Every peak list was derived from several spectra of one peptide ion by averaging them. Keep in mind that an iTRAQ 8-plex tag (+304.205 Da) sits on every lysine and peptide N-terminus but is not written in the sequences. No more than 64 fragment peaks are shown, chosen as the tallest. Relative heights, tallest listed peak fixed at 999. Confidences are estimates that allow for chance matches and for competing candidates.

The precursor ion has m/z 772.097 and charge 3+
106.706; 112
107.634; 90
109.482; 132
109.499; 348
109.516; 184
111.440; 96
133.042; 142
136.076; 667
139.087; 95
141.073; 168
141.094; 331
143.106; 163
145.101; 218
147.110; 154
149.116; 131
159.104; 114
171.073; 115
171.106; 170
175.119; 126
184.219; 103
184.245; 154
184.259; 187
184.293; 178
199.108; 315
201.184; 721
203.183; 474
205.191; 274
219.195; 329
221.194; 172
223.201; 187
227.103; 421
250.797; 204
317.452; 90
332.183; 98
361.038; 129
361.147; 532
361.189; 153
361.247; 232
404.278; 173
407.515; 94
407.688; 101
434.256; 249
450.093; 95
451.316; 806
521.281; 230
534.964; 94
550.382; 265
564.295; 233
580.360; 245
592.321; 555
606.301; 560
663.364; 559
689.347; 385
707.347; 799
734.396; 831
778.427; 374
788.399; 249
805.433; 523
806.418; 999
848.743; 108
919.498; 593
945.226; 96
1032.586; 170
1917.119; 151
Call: EGDTVLLPEYGGTQVK, probability 99%
PTMs: only the fixed ones
Elemental formula: C89[13C]14H168N24[15N]2O33
Intensity explained: 34%
Backbone bonds with an ion: 8 of 15
Protein: 10 kDa chaperonin, mitochondrial (CPN10, P34893)
Location: 62-77
Residues whose order the peaks leave open: G2-D3, P8-Q14
Annotation: 136.076 Y immonium | 434.256 b(1) | 451.316 y(1) | 550.382 y(2) | 606.301 b(3) | 689.347 b(4)-H2O | 707.347 b(4) | 778.427 a(5) | 788.399 b(5)-H2O | 806.418 b(5) | 919.498 b(6) | 1032.586 b(7)

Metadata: This one is from Arabidopsis thaliana. The technique used to fragment the peptides was HCD.